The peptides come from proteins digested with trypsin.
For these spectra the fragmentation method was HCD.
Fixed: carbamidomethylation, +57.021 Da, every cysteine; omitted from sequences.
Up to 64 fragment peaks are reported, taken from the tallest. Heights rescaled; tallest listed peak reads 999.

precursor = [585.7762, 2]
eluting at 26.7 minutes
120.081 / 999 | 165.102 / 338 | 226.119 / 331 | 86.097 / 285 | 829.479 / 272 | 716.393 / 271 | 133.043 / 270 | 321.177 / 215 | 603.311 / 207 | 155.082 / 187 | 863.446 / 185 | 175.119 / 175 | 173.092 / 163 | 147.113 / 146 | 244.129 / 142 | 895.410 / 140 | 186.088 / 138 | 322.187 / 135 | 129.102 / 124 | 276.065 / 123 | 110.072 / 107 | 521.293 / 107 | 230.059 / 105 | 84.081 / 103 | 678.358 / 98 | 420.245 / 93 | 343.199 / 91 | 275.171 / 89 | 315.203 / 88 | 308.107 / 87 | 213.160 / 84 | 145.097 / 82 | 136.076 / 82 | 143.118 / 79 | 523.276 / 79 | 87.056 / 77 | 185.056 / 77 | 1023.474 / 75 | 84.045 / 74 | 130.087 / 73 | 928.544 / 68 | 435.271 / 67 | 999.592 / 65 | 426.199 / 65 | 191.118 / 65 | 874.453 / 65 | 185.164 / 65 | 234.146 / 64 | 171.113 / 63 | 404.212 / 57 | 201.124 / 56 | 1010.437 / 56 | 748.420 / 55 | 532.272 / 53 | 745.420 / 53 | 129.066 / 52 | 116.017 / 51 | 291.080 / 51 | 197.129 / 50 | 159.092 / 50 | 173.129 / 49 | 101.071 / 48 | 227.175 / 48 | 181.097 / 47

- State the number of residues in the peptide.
  10 residues in total.

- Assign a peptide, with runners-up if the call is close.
  FCDNLTVSSK
Confidence in the match: confident

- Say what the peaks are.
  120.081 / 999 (imm(F)) | 165.102 / 338 (none) | 226.119 / 331 (none) | 86.097 / 285 (imm(L/I)) | 829.479 / 272 (none) | 716.393 / 271 (none) | 133.043 / 270 (imm(C(cam))) | 321.177 / 215 (y_3+) | 603.311 / 207 (none) | 155.082 / 187 (none) | 863.446 / 185 (y_8+) | 175.119 / 175 (none) | 173.092 / 163 (none) | 147.113 / 146 (y_1+) | 244.129 / 142 (none) | 895.410 / 140 (none) | 186.088 / 138 (none) | 322.187 / 135 (none) | 129.102 / 124 (y_1-H2O+) | 276.065 / 123 (none) | 110.072 / 107 (none) | 521.293 / 107 (y_5+) | 230.059 / 105 (none) | 84.081 / 103 (imm(K-NH3)) | 678.358 / 98 (none) | 420.245 / 93 (y_4+) | 343.199 / 91 (none) | 275.171 / 89 (none) | 315.203 / 88 (none) | 308.107 / 87 (b_2+) | 213.160 / 84 (none) | 145.097 / 82 (none) | 136.076 / 82 (none) | 143.118 / 79 (none) | 523.276 / 79 (none) | 87.056 / 77 (imm(N)) | 185.056 / 77 (none) | 1023.474 / 75 (y_9+) | 84.045 / 74 (none) | 130.087 / 73 (y_1-NH3+) | 928.544 / 68 (none) | 435.271 / 67 (none) | 999.592 / 65 (none) | 426.199 / 65 (none) | 191.118 / 65 (none) | 874.453 / 65 (none) | 185.164 / 65 (none) | 234.146 / 64 (y_2+) | 171.113 / 63 (none) | 404.212 / 57 (none) | 201.124 / 56 (none) | 1010.437 / 56 (none) | 748.420 / 55 (y_7+) | 532.272 / 53 (none) | 745.420 / 53 (none) | 129.066 / 52 (none) | 116.017 / 51 (none) | 291.080 / 51 (none) | 197.129 / 50 (none) | 159.092 / 50 (none) | 173.129 / 49 (none) | 101.071 / 48 (none) | 227.175 / 48 (none) | 181.097 / 47 (none)
Likely co-fragmented peptide: ATAVLLAQEGAK (2+, m/z 586.34): b_2+ 173.092, b_3+ 244.129, y_3+ 275.171, b_4+ 343.199, y_4+ 404.212, y_5+ 532.272, y_6+ 603.311, y_7+ 716.393, y_8+ 829.479, y_9+ 928.544